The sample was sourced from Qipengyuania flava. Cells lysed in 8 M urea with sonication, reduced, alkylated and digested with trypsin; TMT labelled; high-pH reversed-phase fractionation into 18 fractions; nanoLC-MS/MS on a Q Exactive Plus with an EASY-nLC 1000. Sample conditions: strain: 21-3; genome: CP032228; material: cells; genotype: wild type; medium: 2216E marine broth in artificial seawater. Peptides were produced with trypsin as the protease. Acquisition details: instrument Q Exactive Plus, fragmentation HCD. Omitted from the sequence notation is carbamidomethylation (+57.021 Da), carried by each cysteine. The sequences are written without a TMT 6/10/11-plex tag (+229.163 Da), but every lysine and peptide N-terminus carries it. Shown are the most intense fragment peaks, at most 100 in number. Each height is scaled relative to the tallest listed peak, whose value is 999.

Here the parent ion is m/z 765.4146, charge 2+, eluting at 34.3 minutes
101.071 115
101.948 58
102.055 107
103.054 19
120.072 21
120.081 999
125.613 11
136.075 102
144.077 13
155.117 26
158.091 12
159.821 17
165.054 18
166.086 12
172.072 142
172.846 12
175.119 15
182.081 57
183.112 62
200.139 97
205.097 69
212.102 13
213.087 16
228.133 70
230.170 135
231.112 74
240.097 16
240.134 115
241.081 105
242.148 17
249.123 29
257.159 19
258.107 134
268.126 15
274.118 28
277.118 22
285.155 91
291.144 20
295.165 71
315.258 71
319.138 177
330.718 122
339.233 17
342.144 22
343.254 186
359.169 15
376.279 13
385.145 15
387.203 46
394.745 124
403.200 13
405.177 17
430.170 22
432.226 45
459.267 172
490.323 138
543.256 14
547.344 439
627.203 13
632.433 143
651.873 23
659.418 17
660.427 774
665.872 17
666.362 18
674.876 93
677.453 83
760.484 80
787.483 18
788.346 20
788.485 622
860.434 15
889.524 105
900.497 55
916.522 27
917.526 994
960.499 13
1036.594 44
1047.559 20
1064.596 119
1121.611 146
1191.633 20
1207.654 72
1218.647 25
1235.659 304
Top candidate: LFGLQEFGNIY
Confidence in the match: confident, 99%
Formula: C71[13C]4H109N14[15N]O19
Theoretical neutral mass: 1528.8129 Da
Intensity explained: 77%
Backbone bonds with an ion: 10 of 10
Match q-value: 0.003
Specificity: one end was not made by the enzyme
Annotated peaks: {"imm(F)": 120.081, "b(6)": 917.526, "b(4)": 660.427, "b(5)": 788.485, "b(3)": 547.344, "b(9)": 1235.659, "b(1)": 343.254, "FGN internal": 319.138, "b(8)": 1121.611, "a(4)": 632.433, "GN internal": 172.072, "b(2)": 490.323, "intact tag": 230.170, "QE internal": 258.107, "b(7)": 1064.596, "imm(Q)": 101.071, "imm(E)": 102.055, "imm(Y)": 136.075, "NI-CO internal": 200.139, "GNI internal": 285.155, "y(2)": 295.165, "a(1)": 315.258, "NI internal": 228.133, "FG internal": 205.097, "y(1)": 182.081, "b(6)-NH3": 900.497, "FGNI internal": 432.226, "a(7)": 1036.594, "EF-CO internal": 249.123, "EF internal": 277.118, "b(7)-NH3": 1047.559, "LQ internal": 242.148, "QEF internal": 405.177, "QE-H2O internal": 240.097, "GN-CO internal": 144.077}